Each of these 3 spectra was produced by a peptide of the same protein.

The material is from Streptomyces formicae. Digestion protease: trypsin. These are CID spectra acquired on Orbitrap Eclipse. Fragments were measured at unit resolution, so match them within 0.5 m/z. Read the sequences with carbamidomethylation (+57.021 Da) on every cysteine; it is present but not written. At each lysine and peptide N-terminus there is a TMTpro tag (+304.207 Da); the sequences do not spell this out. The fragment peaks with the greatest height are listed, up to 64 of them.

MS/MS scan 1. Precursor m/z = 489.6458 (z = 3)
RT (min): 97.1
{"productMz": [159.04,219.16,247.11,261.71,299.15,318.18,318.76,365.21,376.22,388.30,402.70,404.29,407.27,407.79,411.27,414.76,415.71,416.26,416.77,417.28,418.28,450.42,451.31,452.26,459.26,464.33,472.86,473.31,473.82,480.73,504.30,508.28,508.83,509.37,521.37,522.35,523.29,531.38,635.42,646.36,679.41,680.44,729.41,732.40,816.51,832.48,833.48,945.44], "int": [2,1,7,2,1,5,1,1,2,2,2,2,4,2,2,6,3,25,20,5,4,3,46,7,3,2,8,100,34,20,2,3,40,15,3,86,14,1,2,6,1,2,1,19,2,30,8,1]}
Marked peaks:
* 159.04 = W immonium
* 261.71 = y2++
* 318.18 = y3++
* 407.79 = b4-H2O++
* 416.77 = b4++
* 451.31 = y1+
* 452.26 = y1+ isotope
* 464.33 = b5-H2O++
* 473.31 = b5++
* 508.83 = b6++
* 522.35 = y2+
* 523.29 = y2+ isotope
* 531.38 = b2+
* 635.42 = y3+
* 646.36 = b3+
* 832.48 = b4+
* 833.48 = b4+ isotope
Call: LIDWLAK
Est. probability: 99%
Also possible: nothing close

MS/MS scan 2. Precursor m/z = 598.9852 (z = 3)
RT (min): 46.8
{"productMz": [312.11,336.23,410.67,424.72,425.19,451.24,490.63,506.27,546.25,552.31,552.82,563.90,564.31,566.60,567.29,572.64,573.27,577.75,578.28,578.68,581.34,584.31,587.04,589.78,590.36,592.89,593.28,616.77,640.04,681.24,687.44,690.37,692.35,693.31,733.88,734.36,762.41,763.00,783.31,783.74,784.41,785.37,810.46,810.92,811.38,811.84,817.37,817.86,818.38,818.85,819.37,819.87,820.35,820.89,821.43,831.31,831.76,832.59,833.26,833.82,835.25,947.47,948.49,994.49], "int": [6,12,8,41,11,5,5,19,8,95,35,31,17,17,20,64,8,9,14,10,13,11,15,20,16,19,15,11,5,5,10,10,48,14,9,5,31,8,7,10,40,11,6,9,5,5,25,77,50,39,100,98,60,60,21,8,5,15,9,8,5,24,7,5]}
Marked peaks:
* 312.11 = y3-NH3+
* 424.72 = b6++
* 506.27 = b7++
* 552.31 = y10++
* 593.28 = precursor-H2O+++
* 640.04 = b10++
* 687.44 = y7+
* 690.37 = b11++
* 692.35 = b5+
* 693.31 = b5+ isotope
* 733.88 = b12++
* 762.41 = b13++
* 784.41 = y8+
* 785.37 = y8+ isotope
* 810.92 = b14++
* 947.47 = y9+
* 948.49 = y9+ isotope
* 994.49 = b7-NH3+
Call: GASGDRYPGLTSGPR
Est. probability: 99%
Also possible: nothing close

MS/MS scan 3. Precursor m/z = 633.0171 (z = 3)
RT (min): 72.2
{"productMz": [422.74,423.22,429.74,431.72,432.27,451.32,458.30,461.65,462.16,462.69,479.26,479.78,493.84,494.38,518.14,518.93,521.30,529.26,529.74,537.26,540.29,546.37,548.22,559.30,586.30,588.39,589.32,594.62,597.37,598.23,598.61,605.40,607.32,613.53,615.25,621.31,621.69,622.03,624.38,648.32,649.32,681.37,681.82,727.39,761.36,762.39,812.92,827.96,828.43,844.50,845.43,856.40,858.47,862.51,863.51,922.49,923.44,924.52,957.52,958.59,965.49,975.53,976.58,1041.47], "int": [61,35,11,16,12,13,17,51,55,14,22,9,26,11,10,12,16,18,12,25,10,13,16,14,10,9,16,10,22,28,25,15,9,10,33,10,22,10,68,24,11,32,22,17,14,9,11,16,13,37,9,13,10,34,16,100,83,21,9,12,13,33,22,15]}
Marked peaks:
* 462.16 = y8++
* 540.29 = y4+
* 622.03 = b9++
* 648.32 = b3+
* 649.32 = b3+ isotope
* 761.36 = b4+
* 844.50 = b5-H2O+
* 845.43 = b5-H2O+ isotope
* 862.51 = b5+
* 863.51 = b5+ isotope
* 922.49 = y8+
* 957.52 = b6-H2O+
* 975.53 = b6+
* 976.58 = b6+ isotope
Call: DVELTLPAVDHEVR
Est. probability: 99%
Also possible: nothing close

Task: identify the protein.
Methionine ABC transporter ATP-binding protein (KY5_2879c, A0A291Q8T1).

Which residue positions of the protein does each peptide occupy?
LIDWLAK (150-156), GASGDRYPGLTSGPR (365-379), DVELTLPAVDHEVR (497-510).

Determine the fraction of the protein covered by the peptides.
36 of 902 residues covered (4%).